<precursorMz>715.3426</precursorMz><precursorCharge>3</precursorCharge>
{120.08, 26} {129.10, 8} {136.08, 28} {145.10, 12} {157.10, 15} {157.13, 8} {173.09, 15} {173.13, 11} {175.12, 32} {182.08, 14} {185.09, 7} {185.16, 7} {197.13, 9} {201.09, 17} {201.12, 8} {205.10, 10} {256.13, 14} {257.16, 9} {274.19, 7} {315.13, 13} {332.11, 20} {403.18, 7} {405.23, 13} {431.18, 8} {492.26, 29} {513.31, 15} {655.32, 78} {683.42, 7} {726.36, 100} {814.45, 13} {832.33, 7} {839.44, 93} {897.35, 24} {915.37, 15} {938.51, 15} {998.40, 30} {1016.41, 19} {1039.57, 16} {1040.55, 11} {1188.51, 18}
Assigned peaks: 175.12 -> y1+ | 274.19 -> y2+ | 405.23 -> y3+ | 492.26 -> y4+ | 655.32 -> y5+ | 726.36 -> y6+ | 839.44 -> y7+ | 938.51 -> y8+ | 1039.57 -> y9+ | 332.11 -> b3+ | 431.18 -> b4+ | 832.33 -> b9+ | 257.16 -> y2-NH3+ | 915.37 -> b10-H2O+ | 1016.41 -> b11-H2O+ | 1188.51 -> b13-H2O+ | 403.18 -> a4+ | 145.10 -> internal TA-CO | 173.09 -> internal TA | 173.13 -> internal TV-CO | 201.12 -> internal TV | 136.08 -> Y immonium
Leading candidate: TN[Deamidated]DVAGDGTTTATVLAYSMVR
ID confidence: fairly confident
Other contenders: n/a
PTMs: deamidation on N2
Theoretical neutral mass: 2143.0103 Da
Error: -2.0 ppm
Intensity explained: 69%
Cleavages seen: 12 of 20
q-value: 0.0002
Observed mass: 2143.006 Da

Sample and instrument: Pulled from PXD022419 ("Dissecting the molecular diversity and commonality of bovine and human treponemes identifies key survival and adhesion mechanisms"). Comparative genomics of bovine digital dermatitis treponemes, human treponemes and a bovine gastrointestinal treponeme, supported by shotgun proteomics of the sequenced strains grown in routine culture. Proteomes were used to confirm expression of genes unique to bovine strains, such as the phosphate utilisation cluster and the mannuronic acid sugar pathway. Sample details: material: cell pellet. The proteins were cleaved with trypsin. The experiment used Q Exactive as its mass spectrometer.